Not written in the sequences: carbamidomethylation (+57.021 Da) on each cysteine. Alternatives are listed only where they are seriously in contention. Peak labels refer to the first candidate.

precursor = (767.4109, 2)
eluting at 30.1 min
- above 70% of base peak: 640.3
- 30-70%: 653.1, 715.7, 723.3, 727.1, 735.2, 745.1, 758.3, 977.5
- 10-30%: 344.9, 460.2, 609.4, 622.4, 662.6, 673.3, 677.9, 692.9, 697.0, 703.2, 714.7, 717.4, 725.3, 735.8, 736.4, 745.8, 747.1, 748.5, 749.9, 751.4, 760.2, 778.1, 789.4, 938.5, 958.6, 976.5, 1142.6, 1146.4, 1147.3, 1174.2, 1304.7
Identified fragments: 1304.7 (y12), 653.1 (y12(2+)), 460.2 (b4), 717.4 (b6), 976.5 (b8), 1146.4 (b10), 609.4 (b11(2+)), 758.3 (precursor-H2O(2+)), 1147.3 (b10 isotope)
Candidate peptides:
1) TKDDQEKMGIALGK (confident)
Modifications: none; Formula: C64H112N18O23S; Calculated mass: 1532.7868 Da; Precursor error: +13.3 ppm; Explained intensity: 25%; Bond coverage: 6 of 13; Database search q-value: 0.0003; Order not shown by the fragments: T1-K2, Q5-E6, K7-M8, G9-I10, L12-K14

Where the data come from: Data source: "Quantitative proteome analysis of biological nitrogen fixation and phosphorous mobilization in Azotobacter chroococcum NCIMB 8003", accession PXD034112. The sample: organism: Azotobacter chroococcum; strain: NCIMB 8003; material: cells. Proteins were cut into peptides with trypsin. Recorded with CID fragmentation (instrument: Orbitrap Fusion). Fragment m/z values are accurate only to about 0.5.